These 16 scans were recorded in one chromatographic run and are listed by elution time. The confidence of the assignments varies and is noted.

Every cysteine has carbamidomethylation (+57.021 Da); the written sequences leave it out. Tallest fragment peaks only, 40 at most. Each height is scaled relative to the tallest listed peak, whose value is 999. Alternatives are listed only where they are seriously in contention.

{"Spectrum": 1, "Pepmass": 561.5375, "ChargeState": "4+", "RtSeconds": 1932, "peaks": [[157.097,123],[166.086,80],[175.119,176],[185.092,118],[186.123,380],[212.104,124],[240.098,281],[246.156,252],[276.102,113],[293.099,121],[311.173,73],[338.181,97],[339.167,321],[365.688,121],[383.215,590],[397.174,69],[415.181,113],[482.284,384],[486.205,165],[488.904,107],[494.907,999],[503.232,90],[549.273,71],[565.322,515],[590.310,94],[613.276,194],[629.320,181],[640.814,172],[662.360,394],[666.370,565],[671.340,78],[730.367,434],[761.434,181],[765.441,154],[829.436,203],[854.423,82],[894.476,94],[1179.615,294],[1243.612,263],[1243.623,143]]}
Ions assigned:
m/z 157.097: int. PS-CO
m/z 175.119: y1+
m/z 185.092: int. PS
m/z 186.123: int. GK
m/z 240.098: b2-NH3+
m/z 246.156: y2+
m/z 276.102: int. M(+15.99)Q
m/z 338.181: b3-H2O+
m/z 339.167: b3-NH3+
m/z 365.688: y6++
m/z 383.215: y3+
m/z 415.181: int. PSTE
m/z 482.284: y4+
m/z 486.205: b4-NH3+
m/z 503.232: b4+
m/z 565.322: y5-CH4SO+
m/z 613.276: b5-H2O+
m/z 629.320: y5+
m/z 666.370: y6-CH4SO+
m/z 730.367: y6+
m/z 765.441: y7-CH4SO+
m/z 829.436: y7+
m/z 854.423: b8-H2O+
m/z 894.476: y8-CH4SO+
m/z 1179.615: y11-CH4SO+
m/z 1243.612: y11+
Leading candidate: QQVM(+15.99)QIAGKPSTEVTM(+15.99)VHAR
Probability correct: 90%
Could also be: none in contention

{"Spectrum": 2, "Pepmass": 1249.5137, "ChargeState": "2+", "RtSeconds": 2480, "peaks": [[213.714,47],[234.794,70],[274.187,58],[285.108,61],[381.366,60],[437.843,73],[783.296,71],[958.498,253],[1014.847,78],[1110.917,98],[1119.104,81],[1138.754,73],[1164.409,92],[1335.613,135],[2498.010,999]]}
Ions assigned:
m/z 274.187: y2+
m/z 958.498: y9+
m/z 1335.613: y12+
m/z 2498.010: parent+
Leading candidate: SRDDESENDDFDDNVEGVGEVR
Probability correct: 60%
Could also be: none in contention

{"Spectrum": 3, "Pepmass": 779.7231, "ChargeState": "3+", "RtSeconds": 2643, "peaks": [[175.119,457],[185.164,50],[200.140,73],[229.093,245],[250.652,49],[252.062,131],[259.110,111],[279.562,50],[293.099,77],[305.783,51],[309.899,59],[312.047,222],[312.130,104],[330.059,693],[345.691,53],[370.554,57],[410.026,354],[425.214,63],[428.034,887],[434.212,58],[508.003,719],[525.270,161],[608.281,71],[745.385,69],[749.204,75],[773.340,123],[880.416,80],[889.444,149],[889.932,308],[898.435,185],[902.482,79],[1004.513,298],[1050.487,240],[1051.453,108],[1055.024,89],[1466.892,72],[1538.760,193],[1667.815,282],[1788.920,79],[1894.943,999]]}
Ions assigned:
m/z 175.119: y1+
m/z 229.093: b2+
m/z 312.130: b3-H2O+
m/z 425.214: b4-H2O+
m/z 525.270: b5-NH3+
m/z 889.444: y15-H2O++
m/z 889.932: y15-NH3++
m/z 898.435: y15++
m/z 1004.513: y17++
m/z 1055.024: y18++
m/z 1538.760: y13+
m/z 1667.815: y14+
m/z 1894.943: y16+
Leading candidate: NNTLVQEVQSAQHGREELER
Probability correct: 90%
Could also be: none in contention

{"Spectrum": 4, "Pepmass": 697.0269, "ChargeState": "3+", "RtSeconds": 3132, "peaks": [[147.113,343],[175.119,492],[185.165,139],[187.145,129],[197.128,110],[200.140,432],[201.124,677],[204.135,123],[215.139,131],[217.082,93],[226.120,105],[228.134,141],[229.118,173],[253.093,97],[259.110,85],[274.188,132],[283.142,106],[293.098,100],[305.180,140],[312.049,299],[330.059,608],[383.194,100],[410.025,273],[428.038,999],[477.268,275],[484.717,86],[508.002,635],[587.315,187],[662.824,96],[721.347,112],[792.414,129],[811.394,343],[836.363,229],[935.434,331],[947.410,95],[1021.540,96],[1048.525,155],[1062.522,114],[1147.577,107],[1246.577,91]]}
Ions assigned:
m/z 147.113: y1+
m/z 204.135: y2+
m/z 305.180: y3+
m/z 383.194: b4-NH3+
m/z 477.268: y5+
m/z 721.347: y7+
m/z 811.394: b8-H2O+
m/z 836.363: y8+
m/z 935.434: y9+
m/z 1048.525: y10+
m/z 1147.577: y11+
Leading candidate: QTVAEAQTLVLVDDEATTGK
Probability correct: 90%
Could also be: none in contention

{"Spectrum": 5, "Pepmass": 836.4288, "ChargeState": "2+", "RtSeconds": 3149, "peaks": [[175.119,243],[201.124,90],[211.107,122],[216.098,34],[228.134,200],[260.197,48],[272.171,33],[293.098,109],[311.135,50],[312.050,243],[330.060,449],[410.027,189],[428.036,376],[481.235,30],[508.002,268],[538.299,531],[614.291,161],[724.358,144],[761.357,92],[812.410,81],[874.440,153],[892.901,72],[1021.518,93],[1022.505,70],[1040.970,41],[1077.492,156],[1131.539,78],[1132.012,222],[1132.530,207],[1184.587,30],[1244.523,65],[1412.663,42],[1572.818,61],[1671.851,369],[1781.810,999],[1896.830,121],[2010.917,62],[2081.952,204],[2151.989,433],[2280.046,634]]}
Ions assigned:
m/z 260.197: y2+
m/z 614.291: b6+
m/z 761.357: b7+
m/z 874.440: b8+
m/z 1021.518: b9+
m/z 1184.587: b10+
m/z 1412.663: b12+
m/z 1671.851: parent+
Leading candidate: VRGDADFIFYNNLK
Probability correct: 90%
Could also be: none in contention

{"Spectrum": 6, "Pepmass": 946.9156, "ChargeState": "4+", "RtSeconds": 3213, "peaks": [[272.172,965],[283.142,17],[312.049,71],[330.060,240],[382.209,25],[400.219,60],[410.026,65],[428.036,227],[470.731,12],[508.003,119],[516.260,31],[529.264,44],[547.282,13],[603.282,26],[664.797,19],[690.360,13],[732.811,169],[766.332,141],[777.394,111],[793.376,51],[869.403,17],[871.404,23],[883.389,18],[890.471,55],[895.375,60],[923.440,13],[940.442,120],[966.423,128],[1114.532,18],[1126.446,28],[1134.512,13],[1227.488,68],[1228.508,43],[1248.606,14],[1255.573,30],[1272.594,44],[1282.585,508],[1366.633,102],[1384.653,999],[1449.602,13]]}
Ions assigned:
m/z 272.172: y2+
m/z 283.142: b3-H2O+
m/z 382.209: b4-H2O+
m/z 400.219: b4+
m/z 470.731: b8++
m/z 529.264: b5+
m/z 603.282: y5+
m/z 766.332: y6+
m/z 793.376: b7+
m/z 895.375: y7+
m/z 940.442: b8+
m/z 966.423: y8+
m/z 1126.446: y9+
m/z 1227.488: y10+
Leading candidate: DGKVETYFVALDETGHVM(+15.99)NSGYQTCAEYDTDPR
Probability correct: 90%
Could also be: none in contention

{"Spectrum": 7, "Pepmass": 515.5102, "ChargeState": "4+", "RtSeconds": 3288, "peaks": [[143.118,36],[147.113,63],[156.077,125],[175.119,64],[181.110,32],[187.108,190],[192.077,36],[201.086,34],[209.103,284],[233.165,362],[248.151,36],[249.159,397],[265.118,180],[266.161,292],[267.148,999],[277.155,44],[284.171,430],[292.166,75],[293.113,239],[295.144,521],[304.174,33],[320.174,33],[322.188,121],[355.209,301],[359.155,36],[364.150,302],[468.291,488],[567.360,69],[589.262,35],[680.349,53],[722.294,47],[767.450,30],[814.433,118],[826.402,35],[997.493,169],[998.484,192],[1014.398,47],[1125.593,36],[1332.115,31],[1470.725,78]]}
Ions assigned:
m/z 147.113: y1+
m/z 181.110: int. AH-CO
m/z 201.086: int. EA
m/z 209.103: int. AH
m/z 249.159: int. IY-CO
m/z 265.118: int. YE-CO
m/z 266.161: y2-H2O+
m/z 267.148: a2+
m/z 277.155: int. IY
m/z 284.171: y2+
m/z 292.166: int. YK
m/z 293.113: int. YE
m/z 295.144: b2+
m/z 322.188: int. LAH
m/z 355.209: y3+
m/z 359.155: int. KDD
m/z 364.150: int. YEA
m/z 468.291: y4+
m/z 567.360: y5+
m/z 680.349: y12++
m/z 767.450: y7+
m/z 826.402: y14++
m/z 997.493: y9+
m/z 1125.593: y10+
m/z 1470.725: y13-H2O+
Leading candidate: FFIYEAYKDDEAVLAHK
Probability correct: 99%
Could also be: none in contention

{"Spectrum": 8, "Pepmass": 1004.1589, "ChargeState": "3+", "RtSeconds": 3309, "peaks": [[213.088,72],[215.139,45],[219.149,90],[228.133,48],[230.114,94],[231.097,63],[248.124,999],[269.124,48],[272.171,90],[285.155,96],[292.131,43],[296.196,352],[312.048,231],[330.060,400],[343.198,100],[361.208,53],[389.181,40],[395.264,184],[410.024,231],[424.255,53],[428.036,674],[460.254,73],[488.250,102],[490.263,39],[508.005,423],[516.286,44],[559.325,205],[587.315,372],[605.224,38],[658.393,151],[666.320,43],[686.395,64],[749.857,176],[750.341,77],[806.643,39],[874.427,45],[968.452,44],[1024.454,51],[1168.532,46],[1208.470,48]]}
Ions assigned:
m/z 230.114: y2-H2O+
m/z 231.097: y2-NH3+
m/z 248.124: y2+
m/z 285.155: int. NGL
m/z 292.131: b3+
m/z 296.196: int. PVV
m/z 343.198: y3-H2O+
m/z 361.208: y3+
m/z 389.181: b4+
m/z 395.264: int. PVVV
m/z 460.254: a5+
m/z 488.250: b5+
m/z 559.325: a6+
m/z 587.315: b6+
m/z 658.393: a7+
m/z 686.395: b7+
Leading candidate: AGYPVVVSAGAGSTATSLSAQNSSSDNGLLTQ
Probability correct: 60%
Could also be: none in contention

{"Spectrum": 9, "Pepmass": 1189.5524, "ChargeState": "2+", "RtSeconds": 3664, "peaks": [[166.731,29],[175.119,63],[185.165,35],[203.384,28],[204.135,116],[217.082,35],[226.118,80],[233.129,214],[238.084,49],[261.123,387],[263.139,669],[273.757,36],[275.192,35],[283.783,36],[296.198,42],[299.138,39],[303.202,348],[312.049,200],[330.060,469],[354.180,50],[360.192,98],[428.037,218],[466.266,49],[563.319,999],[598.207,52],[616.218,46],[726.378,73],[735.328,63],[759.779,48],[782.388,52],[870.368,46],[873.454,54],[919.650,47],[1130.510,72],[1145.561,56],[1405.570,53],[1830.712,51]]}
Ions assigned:
m/z 204.135: y2+
m/z 303.202: y3+
m/z 360.192: int. PYV
m/z 466.266: y4+
m/z 563.319: y5+
m/z 616.218: b7-NH3+
m/z 726.378: y6+
m/z 873.454: y7+
Leading candidate: SASDTGNWVNSDGTIFYPYVGK
Probability correct: 90%
Could also be: none in contention

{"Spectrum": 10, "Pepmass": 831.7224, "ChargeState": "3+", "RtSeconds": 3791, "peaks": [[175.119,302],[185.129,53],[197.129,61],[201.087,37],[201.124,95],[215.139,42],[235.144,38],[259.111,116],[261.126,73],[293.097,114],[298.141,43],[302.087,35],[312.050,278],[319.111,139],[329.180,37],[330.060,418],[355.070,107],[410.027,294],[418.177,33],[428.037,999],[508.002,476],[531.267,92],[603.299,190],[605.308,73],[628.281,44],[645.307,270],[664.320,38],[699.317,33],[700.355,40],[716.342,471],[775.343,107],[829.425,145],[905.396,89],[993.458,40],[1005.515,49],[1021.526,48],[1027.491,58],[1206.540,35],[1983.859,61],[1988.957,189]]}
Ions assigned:
m/z 175.119: y1+
m/z 531.267: y4+
m/z 645.307: y5+
m/z 699.317: y6-NH3+
m/z 716.342: y6+
m/z 775.343: b8+
m/z 829.425: y7+
m/z 1027.491: y9-CH4SO+
Leading candidate: ATSSDLAEIESALNDM(+15.99)IANNQNR
Probability correct: 90%
Could also be: none in contention

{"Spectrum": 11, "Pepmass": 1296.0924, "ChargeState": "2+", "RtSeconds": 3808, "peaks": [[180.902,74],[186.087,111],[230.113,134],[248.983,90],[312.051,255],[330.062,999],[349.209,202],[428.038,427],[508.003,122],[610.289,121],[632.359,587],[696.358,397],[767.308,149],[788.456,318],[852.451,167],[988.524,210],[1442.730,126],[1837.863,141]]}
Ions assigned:
m/z 349.209: y3+
m/z 632.359: y6-CH4SO+
m/z 696.358: y6+
m/z 788.456: y8-CH4SO+
m/z 852.451: y8+
m/z 988.524: y10-CH4SO+
Leading candidate: NTQTGNWQAYDM(+15.99)IAEGVSM(+15.99)ITTK
Probability correct: 60%
Could also be: none in contention

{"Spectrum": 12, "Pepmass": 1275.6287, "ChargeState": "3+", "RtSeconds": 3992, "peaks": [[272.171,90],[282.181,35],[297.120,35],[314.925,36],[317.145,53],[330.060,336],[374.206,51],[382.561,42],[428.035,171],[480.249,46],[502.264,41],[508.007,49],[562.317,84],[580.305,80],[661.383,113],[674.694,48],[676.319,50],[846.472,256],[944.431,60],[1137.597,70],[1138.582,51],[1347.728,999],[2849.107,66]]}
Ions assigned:
m/z 282.181: int. PLA
m/z 317.145: b3+
m/z 374.206: int. PLY
m/z 502.264: int. PLYQ
m/z 562.317: y5+
m/z 580.305: b6-H2O+
m/z 661.383: y6+
m/z 846.472: y9+
m/z 1137.597: y11+
m/z 1347.728: y13+
Leading candidate: TNTPLAYNDSDNGQNQIGLNFSLPLYQGGAVTSQVK
Probability correct: 60%
Could also be: none in contention

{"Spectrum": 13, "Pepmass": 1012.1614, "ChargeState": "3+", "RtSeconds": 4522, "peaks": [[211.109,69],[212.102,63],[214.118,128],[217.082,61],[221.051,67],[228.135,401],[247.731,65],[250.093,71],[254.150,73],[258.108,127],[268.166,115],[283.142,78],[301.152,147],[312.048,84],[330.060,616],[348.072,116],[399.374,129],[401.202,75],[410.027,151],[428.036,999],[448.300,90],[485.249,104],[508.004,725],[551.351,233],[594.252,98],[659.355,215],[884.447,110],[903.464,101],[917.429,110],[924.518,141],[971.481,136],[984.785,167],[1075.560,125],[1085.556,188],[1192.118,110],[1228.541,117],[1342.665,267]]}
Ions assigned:
m/z 211.109: b2-NH3+
m/z 228.135: b2+
m/z 659.355: y5+
m/z 884.447: b9+
m/z 1075.560: y9+
Leading candidate: NIADAVNSVLTDTIADM(+15.99)AQDTSIHDFIK
Probability correct: 60%
Could also be: none in contention

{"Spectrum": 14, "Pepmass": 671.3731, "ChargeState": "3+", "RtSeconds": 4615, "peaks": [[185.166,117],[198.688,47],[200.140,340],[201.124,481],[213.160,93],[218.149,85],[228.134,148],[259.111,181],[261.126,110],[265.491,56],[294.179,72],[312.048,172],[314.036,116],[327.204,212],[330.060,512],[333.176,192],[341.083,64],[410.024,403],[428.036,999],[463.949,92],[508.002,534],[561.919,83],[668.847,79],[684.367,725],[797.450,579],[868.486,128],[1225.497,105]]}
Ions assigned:
m/z 200.140: y2-H2O+
m/z 201.124: y2-NH3+
m/z 218.149: y2+
m/z 333.176: y3+
m/z 684.367: b6+
m/z 797.450: b7+
m/z 868.486: b8+
Leading candidate: RGLDIELAASDLAQLLDAK
Probability correct: 90%
Could also be: none in contention

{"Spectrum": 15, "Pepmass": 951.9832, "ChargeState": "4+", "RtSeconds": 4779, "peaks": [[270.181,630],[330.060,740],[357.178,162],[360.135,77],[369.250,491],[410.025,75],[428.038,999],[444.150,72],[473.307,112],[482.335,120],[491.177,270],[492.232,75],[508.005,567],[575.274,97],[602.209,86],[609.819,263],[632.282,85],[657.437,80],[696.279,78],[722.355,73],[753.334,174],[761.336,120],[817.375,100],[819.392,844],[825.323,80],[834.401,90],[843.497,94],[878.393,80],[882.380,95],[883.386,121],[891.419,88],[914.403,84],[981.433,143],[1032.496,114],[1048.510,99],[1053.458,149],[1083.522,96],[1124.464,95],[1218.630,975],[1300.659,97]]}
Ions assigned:
m/z 270.181: b3+
m/z 357.178: int. NEI
m/z 369.250: b4+
m/z 473.307: y5+
m/z 482.335: b5+
m/z 491.177: int. PDYD
m/z 609.819: y12++
m/z 657.437: y7+
m/z 843.497: y9+
m/z 1083.522: b10+
m/z 1218.630: y12+
Leading candidate: AVVVIDENDQVVYSQLVNEITEEPDYDAALAALKA
Probability correct: 60%
Could also be: none in contention

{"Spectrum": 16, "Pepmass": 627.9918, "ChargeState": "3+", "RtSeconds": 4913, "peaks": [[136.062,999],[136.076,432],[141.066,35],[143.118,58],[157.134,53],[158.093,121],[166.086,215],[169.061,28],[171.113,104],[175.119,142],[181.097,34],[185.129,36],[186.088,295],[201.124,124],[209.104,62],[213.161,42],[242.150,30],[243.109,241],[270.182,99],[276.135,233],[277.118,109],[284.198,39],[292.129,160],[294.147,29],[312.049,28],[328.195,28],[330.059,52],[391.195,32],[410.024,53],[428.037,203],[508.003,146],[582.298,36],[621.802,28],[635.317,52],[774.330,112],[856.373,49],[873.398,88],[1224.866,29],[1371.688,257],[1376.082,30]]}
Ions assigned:
m/z 136.076: imm(Y)
m/z 158.093: a2+
m/z 166.086: y1+
m/z 169.061: b2-NH3+
m/z 186.088: b2+
m/z 242.150: int. AGI
m/z 243.109: b3+
m/z 270.182: int. VVA
m/z 276.135: y2-H2O+
m/z 277.118: y2-NH3+
m/z 284.198: int. VAL
m/z 294.147: y2+
m/z 774.330: b8+
m/z 856.373: b9-NH3+
m/z 873.398: b9+
Leading candidate: NAGISTDDVVALGLVYQF
Probability correct: 90%
Could also be: none in contention

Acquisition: Proteins were proteolysed with trypsin.